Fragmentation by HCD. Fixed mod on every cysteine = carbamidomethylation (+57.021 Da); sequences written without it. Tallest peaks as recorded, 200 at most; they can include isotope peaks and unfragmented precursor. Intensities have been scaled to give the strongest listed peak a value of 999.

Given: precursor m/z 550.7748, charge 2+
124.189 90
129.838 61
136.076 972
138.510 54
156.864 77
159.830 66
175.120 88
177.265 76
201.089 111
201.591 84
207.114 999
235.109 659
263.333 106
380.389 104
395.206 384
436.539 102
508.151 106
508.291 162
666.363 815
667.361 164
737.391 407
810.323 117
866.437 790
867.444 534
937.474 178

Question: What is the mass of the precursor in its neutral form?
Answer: 1099.535 Da, which is the difference m/z − 1.00728 multiplied by 2.

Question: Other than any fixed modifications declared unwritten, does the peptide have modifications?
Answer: No.

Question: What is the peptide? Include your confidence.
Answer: YAEASALYGR
How sure: 0.99

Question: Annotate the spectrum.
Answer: y1 (175.120), y3 (395.206), y4 (508.291), y6 (666.363), y7 (737.391), y8 (866.437), y9 (937.474), b2 (235.109), a2 (207.114), AE internal (201.089), immonium Y (136.076), y6 isotope (667.361), y8 isotope (867.444)